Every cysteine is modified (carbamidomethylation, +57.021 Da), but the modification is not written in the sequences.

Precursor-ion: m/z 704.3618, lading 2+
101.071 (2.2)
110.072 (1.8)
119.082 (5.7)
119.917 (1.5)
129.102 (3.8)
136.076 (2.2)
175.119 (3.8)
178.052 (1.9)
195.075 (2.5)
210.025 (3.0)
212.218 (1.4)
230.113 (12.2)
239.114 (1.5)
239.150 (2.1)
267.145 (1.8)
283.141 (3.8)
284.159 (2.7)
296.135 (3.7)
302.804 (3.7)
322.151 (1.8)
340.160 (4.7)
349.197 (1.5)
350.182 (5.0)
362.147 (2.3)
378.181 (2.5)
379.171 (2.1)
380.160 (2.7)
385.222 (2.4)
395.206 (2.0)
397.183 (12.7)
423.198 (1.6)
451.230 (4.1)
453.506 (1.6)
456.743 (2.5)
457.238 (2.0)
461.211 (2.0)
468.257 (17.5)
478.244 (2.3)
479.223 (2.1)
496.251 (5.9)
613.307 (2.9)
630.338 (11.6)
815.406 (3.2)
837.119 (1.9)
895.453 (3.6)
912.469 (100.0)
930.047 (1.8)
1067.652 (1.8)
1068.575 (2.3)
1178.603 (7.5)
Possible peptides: none found

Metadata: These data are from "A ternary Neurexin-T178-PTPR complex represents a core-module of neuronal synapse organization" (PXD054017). The study covers Mus musculus and Rattus norvegicus. Conditions of this sample: genotype: T178B knockdown (shRNA); treatment: affinity purification with anti-PTPRS; method: Q Exactive HF-X, HCD top25. Enzymatic digestion was performed using trypsin.